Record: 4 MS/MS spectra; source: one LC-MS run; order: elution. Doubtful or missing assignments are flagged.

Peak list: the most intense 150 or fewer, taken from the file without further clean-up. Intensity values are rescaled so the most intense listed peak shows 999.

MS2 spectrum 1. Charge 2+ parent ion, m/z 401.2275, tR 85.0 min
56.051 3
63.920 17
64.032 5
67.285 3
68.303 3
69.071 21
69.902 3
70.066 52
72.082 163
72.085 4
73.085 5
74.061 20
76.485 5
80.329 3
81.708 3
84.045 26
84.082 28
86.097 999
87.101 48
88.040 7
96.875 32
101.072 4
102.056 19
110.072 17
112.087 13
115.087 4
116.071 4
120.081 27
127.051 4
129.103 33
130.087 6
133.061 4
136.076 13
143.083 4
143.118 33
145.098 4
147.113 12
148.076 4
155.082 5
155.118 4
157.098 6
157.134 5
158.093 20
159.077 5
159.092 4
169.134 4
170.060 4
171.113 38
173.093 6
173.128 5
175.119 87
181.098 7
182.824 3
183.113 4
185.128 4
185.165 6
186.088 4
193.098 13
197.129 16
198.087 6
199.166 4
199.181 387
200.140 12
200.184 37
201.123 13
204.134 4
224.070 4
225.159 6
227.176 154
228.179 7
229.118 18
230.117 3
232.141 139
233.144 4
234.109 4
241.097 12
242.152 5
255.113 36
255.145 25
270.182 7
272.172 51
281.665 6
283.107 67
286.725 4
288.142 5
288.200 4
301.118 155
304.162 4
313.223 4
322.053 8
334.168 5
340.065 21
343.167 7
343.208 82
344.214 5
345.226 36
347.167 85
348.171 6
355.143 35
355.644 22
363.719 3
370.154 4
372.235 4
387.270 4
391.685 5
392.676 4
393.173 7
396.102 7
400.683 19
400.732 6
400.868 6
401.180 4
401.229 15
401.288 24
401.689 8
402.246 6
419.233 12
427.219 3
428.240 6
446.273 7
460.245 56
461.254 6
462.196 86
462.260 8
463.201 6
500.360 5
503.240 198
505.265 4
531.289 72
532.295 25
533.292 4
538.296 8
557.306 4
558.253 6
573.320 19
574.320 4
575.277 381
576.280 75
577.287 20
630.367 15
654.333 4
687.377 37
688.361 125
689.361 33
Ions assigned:
  175.119 y1
  232.141 y2
  347.167 y3
  462.196 y4
  575.277 y5
  288.142 y5(2+)
  688.361 y6
  227.176 b2
  158.093 y1-NH3
  558.253 y5-NH3
  199.181 a2
  401.229 p(2+)
  201.123 internal LD-CO
  229.118 internal LD
  86.097 L/I immonium
  88.040 D immonium
  112.087 R-NH3 immonium
  87.101 L/I immonium M+1
  200.184 a2 M+1
  228.179 b2 M+1
  233.144 y2 M+1
  348.171 y3 M+1
  463.201 y4 M+1
  576.280 y5 M+1
  577.287 y5 M+2
  689.361 y6 M+1
Best hit: ILLDDGR 75%; alternatively LILDDGR 20%

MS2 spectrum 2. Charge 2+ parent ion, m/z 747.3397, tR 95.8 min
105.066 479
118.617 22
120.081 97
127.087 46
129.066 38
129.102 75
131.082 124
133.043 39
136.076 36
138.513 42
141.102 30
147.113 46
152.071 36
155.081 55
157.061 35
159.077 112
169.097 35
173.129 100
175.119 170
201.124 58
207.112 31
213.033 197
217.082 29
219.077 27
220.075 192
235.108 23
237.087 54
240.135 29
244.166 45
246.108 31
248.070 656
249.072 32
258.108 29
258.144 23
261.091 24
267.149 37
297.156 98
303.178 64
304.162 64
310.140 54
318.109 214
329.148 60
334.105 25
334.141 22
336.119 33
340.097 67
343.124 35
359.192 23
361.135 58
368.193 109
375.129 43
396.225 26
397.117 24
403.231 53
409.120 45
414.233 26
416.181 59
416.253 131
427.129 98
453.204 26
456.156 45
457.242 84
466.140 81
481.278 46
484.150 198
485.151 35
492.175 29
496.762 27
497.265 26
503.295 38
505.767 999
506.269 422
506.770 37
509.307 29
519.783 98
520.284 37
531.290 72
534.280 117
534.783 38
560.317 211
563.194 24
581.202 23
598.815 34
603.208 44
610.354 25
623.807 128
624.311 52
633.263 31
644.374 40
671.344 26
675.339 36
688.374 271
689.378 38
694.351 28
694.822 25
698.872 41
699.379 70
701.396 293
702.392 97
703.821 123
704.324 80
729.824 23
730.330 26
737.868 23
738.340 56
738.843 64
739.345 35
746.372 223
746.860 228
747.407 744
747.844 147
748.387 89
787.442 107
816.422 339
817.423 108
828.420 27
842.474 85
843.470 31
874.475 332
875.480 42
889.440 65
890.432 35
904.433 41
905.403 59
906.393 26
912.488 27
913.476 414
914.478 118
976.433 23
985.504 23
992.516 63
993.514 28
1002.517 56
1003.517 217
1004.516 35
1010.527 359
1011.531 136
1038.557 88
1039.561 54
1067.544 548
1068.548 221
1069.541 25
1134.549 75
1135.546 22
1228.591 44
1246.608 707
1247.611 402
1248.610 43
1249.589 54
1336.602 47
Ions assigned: no ion series assigned
Best hit: unknown

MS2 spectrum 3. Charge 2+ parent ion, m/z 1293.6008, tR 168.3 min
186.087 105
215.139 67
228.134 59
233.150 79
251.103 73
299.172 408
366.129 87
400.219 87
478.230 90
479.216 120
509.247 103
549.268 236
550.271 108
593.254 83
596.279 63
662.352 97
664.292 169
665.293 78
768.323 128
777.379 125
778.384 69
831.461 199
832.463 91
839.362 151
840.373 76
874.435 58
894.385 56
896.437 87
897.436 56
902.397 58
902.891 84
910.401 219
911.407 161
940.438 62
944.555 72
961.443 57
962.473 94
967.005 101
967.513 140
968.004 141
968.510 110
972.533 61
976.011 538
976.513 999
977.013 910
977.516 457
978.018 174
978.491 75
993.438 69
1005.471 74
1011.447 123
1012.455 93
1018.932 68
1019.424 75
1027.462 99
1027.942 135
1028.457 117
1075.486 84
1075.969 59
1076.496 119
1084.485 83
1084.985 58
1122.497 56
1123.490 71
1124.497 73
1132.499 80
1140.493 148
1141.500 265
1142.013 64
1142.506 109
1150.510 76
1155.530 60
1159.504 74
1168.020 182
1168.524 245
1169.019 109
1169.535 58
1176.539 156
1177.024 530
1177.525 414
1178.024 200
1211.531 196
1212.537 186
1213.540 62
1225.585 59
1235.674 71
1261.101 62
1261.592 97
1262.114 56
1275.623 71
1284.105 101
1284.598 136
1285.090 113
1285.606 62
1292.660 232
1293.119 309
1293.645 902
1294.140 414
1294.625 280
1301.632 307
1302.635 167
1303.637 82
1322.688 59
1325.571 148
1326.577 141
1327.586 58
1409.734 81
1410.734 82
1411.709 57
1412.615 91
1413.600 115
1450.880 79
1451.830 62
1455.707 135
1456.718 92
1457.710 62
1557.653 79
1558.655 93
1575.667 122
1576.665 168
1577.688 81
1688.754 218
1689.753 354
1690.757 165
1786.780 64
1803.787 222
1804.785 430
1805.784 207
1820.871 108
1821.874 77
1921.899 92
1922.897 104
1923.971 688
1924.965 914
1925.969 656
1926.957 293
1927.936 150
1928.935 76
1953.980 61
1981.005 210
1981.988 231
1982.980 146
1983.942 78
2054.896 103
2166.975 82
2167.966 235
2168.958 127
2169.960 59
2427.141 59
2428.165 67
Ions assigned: no ion series assigned
Best hit: no reliable match

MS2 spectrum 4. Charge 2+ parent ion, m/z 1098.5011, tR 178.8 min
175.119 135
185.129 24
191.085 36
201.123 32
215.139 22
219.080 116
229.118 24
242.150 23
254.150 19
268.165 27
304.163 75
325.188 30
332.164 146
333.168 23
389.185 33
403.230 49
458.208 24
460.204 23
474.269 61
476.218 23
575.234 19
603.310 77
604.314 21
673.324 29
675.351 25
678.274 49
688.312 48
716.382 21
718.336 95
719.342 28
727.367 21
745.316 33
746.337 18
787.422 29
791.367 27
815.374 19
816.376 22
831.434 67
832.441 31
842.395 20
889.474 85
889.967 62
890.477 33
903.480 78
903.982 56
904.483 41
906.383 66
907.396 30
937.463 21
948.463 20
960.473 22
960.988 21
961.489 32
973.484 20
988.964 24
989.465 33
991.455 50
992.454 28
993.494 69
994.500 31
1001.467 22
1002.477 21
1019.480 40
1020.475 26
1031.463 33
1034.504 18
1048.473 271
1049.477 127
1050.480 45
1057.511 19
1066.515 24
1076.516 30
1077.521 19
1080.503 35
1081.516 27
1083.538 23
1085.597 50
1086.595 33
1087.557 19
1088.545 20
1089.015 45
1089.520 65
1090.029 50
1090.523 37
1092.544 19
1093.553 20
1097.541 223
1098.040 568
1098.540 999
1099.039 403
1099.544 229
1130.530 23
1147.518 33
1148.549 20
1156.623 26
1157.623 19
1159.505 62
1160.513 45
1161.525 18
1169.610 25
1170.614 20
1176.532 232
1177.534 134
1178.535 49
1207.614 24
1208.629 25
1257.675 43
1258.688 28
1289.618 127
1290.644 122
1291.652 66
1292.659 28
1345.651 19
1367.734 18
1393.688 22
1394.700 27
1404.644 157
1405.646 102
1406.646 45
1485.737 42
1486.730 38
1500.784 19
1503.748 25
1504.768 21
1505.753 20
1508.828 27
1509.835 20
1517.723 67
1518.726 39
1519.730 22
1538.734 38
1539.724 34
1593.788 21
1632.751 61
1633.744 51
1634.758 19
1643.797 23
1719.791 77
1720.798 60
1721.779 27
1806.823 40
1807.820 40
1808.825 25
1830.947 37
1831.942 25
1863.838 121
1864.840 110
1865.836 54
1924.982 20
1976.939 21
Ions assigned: no ion series assigned
Best hit: unassigned

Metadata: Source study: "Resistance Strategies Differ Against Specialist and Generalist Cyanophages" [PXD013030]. Experimental condition: organism: Synechococcus; treatment: cyanophage infection. The digest was prepared with trypsin. Spectra were recorded on Q Exactive using HCD fragmentation.